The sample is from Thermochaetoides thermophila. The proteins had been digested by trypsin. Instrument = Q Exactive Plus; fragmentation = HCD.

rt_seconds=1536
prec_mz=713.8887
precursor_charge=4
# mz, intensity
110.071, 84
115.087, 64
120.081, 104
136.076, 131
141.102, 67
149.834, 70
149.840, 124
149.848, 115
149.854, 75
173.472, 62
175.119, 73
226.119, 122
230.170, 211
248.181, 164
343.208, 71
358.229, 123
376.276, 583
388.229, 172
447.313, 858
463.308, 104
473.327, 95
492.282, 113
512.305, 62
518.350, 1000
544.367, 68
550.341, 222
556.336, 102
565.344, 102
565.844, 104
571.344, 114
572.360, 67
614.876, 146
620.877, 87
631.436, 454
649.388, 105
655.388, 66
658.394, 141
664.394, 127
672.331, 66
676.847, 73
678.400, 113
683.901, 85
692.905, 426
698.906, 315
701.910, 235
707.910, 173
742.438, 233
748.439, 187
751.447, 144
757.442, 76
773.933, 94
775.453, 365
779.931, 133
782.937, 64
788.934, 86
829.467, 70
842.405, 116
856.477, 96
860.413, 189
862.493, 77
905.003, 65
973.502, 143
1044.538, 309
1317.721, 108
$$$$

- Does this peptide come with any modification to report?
  Yes, specifically a TMT 6/10/11-plex tag on the N-terminus, carbamidomethylation on C4 and a TMT 6/10/11-plex tag on K24.

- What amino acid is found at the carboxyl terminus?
  Lysine, i.e. K.

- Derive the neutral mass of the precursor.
  The expression (m/z − 1.00728) × 4 evaluates to 2851.526 Da.

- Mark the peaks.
  y1 +K(tmt) at 376.276 | y2 +S at 463.308 | y3 +S at 550.341 | y4 +Q at 678.400 | y5 +P at 775.453 | y5^2 at 388.229 | y6 +S at 862.493 | y11 at 1317.721 | y15^2 at 856.477 | y16^2 +P at 905.003 | b1 +(tmt)-Q at 358.229 | b3 +PG at 512.305 | b4 +C(cam) at 672.331 | b6 +ST at 860.413 | b7 +L at 973.502 | b8 +A at 1044.538 | y5-18 at 757.442 | b6-18 at 842.405 | internal PPPTV at 492.282 | whole tag at 230.170

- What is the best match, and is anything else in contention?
  (tmt)-QPGC(cam)STLAPPPTVPSASLSPQSSK(tmt)
ID confidence: 0.99
Other contenders: n/a

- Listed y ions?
  y1, y2, y3, y4, y5, y6, y11, y15 and y16.

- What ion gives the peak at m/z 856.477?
  m/z 856.477 = y15^2; the last 15 residues (PPTVPSASLSPQSSK), charge 2+.

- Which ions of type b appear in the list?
  b1, b3, b4, b6, b7 and b8.